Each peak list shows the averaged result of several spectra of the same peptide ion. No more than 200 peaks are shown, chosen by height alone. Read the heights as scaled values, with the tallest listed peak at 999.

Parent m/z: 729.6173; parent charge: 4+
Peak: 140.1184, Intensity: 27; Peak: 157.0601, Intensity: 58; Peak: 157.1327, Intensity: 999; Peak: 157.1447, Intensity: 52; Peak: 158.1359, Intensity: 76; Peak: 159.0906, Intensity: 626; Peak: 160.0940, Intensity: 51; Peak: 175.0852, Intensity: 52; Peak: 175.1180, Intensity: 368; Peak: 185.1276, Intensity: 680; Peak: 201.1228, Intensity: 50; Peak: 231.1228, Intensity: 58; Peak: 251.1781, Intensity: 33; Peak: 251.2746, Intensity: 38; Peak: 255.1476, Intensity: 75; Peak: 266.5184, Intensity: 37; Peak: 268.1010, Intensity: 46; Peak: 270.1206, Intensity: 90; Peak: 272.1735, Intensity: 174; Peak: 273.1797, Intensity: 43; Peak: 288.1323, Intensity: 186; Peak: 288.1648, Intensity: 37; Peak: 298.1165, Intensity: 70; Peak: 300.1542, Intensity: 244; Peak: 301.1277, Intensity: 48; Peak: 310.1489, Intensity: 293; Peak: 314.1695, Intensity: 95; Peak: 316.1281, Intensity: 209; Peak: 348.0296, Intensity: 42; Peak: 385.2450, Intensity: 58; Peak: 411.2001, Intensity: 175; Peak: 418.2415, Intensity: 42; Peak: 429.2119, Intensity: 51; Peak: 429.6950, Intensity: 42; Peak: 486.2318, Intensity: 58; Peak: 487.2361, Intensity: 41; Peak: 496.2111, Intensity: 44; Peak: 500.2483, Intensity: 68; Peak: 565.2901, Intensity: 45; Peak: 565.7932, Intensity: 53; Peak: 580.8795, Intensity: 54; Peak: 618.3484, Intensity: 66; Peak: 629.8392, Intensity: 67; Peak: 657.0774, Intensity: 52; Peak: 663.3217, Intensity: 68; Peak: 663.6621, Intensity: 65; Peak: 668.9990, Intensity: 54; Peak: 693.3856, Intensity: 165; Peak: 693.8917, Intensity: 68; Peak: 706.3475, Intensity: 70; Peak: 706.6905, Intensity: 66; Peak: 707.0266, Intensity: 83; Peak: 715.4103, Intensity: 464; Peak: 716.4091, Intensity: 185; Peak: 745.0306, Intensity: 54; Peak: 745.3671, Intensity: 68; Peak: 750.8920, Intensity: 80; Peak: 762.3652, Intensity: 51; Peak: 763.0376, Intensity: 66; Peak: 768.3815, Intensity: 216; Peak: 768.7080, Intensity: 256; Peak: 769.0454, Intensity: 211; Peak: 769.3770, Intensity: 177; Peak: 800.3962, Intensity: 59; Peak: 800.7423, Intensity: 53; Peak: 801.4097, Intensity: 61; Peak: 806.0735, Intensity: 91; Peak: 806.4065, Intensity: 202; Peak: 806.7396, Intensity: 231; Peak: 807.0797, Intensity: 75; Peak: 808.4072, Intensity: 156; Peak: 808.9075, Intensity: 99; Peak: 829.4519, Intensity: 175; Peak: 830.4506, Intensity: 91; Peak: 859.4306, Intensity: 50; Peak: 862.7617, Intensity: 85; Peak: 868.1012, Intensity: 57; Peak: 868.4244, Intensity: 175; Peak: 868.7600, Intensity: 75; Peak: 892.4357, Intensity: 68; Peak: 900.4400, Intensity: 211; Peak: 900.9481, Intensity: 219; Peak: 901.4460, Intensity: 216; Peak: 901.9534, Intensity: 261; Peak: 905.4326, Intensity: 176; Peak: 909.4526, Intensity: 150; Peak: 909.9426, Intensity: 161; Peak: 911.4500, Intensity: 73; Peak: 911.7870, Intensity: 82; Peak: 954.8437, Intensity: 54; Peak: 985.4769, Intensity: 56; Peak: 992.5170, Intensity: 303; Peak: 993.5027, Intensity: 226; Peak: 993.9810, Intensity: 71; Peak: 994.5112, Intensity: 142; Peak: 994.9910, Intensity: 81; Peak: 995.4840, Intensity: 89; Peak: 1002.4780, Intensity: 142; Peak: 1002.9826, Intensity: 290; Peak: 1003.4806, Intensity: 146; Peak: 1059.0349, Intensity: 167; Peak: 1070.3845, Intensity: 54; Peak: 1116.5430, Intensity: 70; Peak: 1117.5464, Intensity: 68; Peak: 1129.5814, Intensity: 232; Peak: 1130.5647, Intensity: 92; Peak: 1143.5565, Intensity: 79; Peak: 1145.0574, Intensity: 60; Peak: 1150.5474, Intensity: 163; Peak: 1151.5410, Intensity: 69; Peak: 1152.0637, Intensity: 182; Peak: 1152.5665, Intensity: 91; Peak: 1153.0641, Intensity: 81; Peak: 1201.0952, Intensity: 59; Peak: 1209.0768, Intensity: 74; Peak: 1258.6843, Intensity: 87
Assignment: ALEWLADIWW[Oxidation]DDKKHYNPSLKDR
Assignment confidence: 90%
Close rivals: ALEWLADIW[Oxidation]WDDKKHYNPSLKDR, probability 5%
The doubt is over which residue is modified.
Theoretical neutral mass: 2914.4402 Da
Bonds covered: 18 of 22
Peak identities (top candidate): a2 (157.1327); a2+i (158.1359); imm(W) (159.0906); imm(W)+i (160.0940); y1 (175.1180); b2 (185.1276); internal SL (201.1228); internal EW-28 (288.1323); internal EW-18 (298.1165); internal LAD (300.1542); internal HY (301.1277); b3 (314.1695); internal EW (316.1281); internal LEW-18 (411.2001); y3 (418.2415); internal LEW (429.2119); internal WLAD (486.2318); b4 (500.2483); y9(2+) (565.2901); y9(2+)+i (565.7932); y5 (618.3484); y11(2+) (693.3856); y11(2+)+i (693.8917); y16(3+) (706.3475); y16(3+)+i (706.6905); y16(3+)+2i (707.0266); y6 (715.4103); y6+i (716.4091); y12(2+) (750.8920); y18(3+) (768.3815); y18(3+)+i (768.7080); y18(3+)+2i (769.0454); y18(3+)+3i (769.3770); y19(3+) (806.0735); y19(3+)+i (806.4065); y19(3+)+2i (806.7396); y19(3+)+3i (807.0797); y13(2+) (808.4072); y13(2+)+i (808.9075); y7 (829.4519); y7+i (830.4506); y20(3+) (868.1012); y14-18(2+) (900.4400); y14-18(2+)+i (900.9481); y14-18(2+)+2i (901.4460); y14-18(2+)+3i (901.9534); y14(2+) (909.4526); y14(2+)+i (909.9426); y8 (992.5170); y15-18(2+) (993.5027); y15-17(2+) (993.9810); y15(2+) (1002.4780); y15(2+)+i (1002.9826); y15(2+)+2i (1003.4806); y16(2+) (1059.0349); y17(2+) (1116.5430); y9 (1129.5814); y18-17(2+) (1143.5565); y18(2+) (1152.0637); y18(2+)+i (1152.5665); y18(2+)+2i (1153.0641)

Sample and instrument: The peptide ions were fragmented by HCD.